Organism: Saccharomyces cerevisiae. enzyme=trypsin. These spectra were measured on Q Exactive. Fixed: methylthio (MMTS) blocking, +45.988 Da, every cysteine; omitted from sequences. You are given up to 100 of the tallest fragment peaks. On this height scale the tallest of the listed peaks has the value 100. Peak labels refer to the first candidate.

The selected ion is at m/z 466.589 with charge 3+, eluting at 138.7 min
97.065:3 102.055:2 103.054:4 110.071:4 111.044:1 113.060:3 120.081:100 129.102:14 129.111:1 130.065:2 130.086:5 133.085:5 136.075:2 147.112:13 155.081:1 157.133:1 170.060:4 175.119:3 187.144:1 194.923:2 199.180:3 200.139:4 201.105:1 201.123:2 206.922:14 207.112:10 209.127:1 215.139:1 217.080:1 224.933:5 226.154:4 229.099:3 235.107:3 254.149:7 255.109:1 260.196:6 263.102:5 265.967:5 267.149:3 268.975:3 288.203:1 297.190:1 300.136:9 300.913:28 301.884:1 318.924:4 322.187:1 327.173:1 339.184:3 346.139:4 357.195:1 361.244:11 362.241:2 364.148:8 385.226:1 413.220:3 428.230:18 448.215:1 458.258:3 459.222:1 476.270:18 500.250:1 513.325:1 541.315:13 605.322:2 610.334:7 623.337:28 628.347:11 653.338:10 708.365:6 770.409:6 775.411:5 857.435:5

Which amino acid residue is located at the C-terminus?
Lysine (K)

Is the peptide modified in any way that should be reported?
No, none to report.

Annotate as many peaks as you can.
120.081 imm. F; 623.337 y5; 428.230 b4; 476.270 y4; 129.102 y1-H2O; 147.112 y1; 541.315 b5; 361.244 y3; 628.347 b6; 207.112 internal-SF-CO; 300.136 internal-PMA; 364.148 internal-FDT; 610.334 b6-H2O; 770.409 y6; 260.196 y2; 130.086 y1-NH3; 775.411 b7; 857.435 y7; 263.102 internal-FD; 226.154 b2; 346.139 internal-FDT-H2O; 458.258 y4-H2O; 229.099 internal-PM; 413.220 internal-PMAL; 235.107 internal-SF; 339.184 b3-H2O; 201.123 internal-LS; 605.322 y5-H2O; 357.195 b3; 201.105 internal-PM-CO; 217.080 internal-DT; 187.144 internal-TL-CO; 209.127 b2-NH3; 215.139 internal-TL; 500.250 internal-PMALS

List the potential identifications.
{"KPMALSFFDTLK": "99%"}

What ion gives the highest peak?
Assignment for m/z 120.081: imm. F, i.e. the immonium ion of phenylalanine.

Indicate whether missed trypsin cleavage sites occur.
None present.

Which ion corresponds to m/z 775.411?
The ion at m/z 775.411 is b7, corresponding to the first 7 residues (KPMALSF), charge 1+.